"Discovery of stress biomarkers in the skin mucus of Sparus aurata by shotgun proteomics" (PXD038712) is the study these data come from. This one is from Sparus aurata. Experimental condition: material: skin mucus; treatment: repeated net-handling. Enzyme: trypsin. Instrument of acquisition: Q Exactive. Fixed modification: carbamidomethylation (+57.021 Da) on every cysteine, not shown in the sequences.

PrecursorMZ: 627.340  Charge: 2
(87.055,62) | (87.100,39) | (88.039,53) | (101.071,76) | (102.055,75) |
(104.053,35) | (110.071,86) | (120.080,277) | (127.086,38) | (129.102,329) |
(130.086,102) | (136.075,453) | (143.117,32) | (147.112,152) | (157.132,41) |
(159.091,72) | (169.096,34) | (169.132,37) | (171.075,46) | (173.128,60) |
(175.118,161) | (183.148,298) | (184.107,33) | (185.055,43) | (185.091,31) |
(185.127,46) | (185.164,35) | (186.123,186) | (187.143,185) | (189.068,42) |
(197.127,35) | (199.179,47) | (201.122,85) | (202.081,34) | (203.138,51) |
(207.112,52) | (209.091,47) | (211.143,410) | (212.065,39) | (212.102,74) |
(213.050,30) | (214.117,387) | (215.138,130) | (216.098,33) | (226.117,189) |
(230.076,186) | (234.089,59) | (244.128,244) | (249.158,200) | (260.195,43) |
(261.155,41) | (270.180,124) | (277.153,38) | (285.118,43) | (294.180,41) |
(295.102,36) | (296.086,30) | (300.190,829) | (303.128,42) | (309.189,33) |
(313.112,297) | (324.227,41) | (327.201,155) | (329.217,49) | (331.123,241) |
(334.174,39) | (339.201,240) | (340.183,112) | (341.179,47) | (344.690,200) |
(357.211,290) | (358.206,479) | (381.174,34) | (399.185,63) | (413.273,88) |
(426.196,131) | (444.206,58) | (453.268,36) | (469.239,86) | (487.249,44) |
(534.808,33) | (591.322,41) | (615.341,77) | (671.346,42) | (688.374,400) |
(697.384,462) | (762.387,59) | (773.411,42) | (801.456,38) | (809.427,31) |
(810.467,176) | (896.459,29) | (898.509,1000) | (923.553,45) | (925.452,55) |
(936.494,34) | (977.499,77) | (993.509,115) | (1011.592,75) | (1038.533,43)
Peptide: DNTLLPLEPNK
Probability correct: 99%
Next best: none close
Modified residues: none | Calculated mass: 1252.6663 Da | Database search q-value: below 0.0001 | Precursor neutral mass: 1252.665 Da | Residues whose order the peaks leave open: D1-N2, P6-L7
Annotated peaks: 87.055 -> immonium N | 88.039 -> a1 | 102.055 -> immonium E | 129.102 -> y1-H2O | 130.086 -> y1-NH3 | 147.112 -> y1 | 202.081 -> a2 | 212.065 -> b2-H2O | 213.050 -> b2-NH3 | 230.076 -> b2 | 244.128 -> y2-NH3 | 261.155 -> y2 | 303.128 -> a3 | 313.112 -> b3-H2O | 324.227 -> int(LLP) | 331.123 -> b3 | 340.183 -> int(PLE) | 341.179 -> y3-NH3 | 358.206 -> y3 | 426.196 -> b4-H2O | 444.206 -> b4 | 453.268 -> int(LPLE) | 469.239 -> y4-H2O | 487.249 -> y4 | 697.384 -> y6 | 810.467 -> y7 | 896.459 -> b8 | 923.553 -> y8